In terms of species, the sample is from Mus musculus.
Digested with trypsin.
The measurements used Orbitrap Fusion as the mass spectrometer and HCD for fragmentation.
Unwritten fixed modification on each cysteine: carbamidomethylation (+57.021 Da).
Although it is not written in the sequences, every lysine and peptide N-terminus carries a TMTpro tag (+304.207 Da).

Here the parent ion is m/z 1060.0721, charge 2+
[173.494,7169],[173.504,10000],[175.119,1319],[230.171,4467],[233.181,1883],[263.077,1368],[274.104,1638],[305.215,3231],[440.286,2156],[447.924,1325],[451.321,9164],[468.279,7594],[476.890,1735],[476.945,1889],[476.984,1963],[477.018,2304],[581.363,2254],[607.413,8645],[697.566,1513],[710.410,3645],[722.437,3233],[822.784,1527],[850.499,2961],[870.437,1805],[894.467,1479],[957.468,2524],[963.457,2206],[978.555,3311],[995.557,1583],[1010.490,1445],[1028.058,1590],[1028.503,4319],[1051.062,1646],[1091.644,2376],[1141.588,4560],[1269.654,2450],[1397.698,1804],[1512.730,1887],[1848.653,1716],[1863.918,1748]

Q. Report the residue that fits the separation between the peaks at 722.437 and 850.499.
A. The peaks are 128.062 apart, matching glutamine (Q) with residue mass 128.059.

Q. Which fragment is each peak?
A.
mz,ion
451.321,y1+ +K
607.413,y3+ +GV
722.437,y4+ +D
850.499,y5+ +Q
978.555,y6+ +Q
1091.644,y7+ +L
468.279,b1+ +Y
581.363,b2+ +L
710.410,b3+ +E
870.437,b4+ +C
957.468,b5+ +S
1028.503,b6+ +A
1141.588,b7+ +L
1269.654,b8+ +Q
1397.698,b9+ +Q
1512.730,b10+ +D
1010.490,b6-H2O+
440.286,a1+
1051.062,p-H2O++
305.215,whole tag

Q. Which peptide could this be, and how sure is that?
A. YLECSALQQDGVK, secure

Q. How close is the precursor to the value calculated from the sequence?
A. The theoretical m/z is 1060.0711, which gives an error of +0.9 ppm.